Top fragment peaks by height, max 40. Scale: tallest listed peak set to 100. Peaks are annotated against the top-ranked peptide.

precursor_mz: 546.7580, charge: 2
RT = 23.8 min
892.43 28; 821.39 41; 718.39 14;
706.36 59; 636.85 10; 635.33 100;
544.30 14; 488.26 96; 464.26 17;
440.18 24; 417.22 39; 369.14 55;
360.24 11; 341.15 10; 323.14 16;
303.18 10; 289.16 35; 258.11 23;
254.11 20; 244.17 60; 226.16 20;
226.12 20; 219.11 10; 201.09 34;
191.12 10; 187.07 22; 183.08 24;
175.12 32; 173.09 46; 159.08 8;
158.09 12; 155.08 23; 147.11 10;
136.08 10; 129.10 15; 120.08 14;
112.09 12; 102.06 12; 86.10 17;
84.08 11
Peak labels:
| m/z | ion |
|---|---|
| 175.12 | y1 +R |
| 289.16 | y3 +GG |
| 417.22 | y4 +Q |
| 488.26 | y5 +A |
| 635.33 | y6 +F |
| 706.36 | y7 +A |
| 821.39 | y8 +D |
| 892.43 | y9 +A |
| 201.09 | b2 +EA |
| 158.09 | y1-NH3 |
| 183.08 | b2-H2O |
| 254.11 | b3-H2O |
| 369.14 | b4-H2O |
| 440.18 | b5-H2O |
| 102.06 | a1 |
| 173.09 | a2 |
| 159.08 | internal-AD-CO |
| 187.07 | internal-AD |
| 191.12 | internal-AF-CO |
| 219.11 | internal-AF |
| 258.11 | internal-AAD |
| 112.09 | R-NH3 immonium |
| 120.08 | F immonium |
Possible sequences: {"EAADAFAQGGR": "99%"}
PTMs: none
Calculated monoisotopic mass: 1091.4996 Da
Precursor mass error: +1.7 ppm
Matched intensity: 72%
Source protein: GatB/YqeY domain-containing protein (OGH68_20005, A0ABY6IC18)
Location: 65-75

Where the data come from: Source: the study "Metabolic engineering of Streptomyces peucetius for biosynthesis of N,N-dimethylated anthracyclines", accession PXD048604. Species: Streptomyces peucetius subsp. caesius. The digest was prepared with trypsin. Instrument: Q Exactive HF, HCD.